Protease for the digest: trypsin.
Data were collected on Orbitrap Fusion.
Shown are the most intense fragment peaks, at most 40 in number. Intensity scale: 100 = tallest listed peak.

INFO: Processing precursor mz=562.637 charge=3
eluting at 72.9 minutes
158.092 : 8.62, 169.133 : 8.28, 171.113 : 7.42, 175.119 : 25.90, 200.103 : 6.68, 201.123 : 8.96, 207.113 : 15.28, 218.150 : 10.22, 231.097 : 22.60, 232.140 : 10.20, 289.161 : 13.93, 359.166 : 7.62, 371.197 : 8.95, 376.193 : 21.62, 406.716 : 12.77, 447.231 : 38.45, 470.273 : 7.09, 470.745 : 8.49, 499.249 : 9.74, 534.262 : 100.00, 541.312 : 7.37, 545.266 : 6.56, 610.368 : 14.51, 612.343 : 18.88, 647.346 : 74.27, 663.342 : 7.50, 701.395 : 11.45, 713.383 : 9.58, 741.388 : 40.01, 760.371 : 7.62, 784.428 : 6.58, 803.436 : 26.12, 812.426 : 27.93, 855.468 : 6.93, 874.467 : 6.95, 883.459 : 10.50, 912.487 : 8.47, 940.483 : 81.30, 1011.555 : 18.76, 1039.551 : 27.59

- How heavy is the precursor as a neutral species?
  Using (m/z − 1.00728) × 3, the mass is 1684.889 Da.

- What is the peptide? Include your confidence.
  ARLEAAEAAGVLSASGGR 0.99

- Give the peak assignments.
  y_1-NH3 = 158.092, y_1 = 175.119, internal AAG = 200.103, internal LS = 201.123, y_2 = 232.140, y_3 = 289.161, y_4-NH3 = 359.166, b_7²⁺ = 371.197, y_4 = 376.193, b_8²⁺ = 406.716, y_5 = 447.231, b_4 = 470.273, b_10²⁺ = 470.745, y_6 = 534.262, b_5 = 541.312, b_6 = 612.343, y_7 = 647.346, b_7 = 741.388, a_8 = 784.428, y_9 = 803.436, b_8 = 812.426, a_9 = 855.468, y_10 = 874.467, b_9 = 883.459, a_10 = 912.487, b_10 = 940.483, a_11 = 1011.555, b_11 = 1039.551

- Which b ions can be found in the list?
  b4, b5, b6, b7, b8, b9, b10 and b11.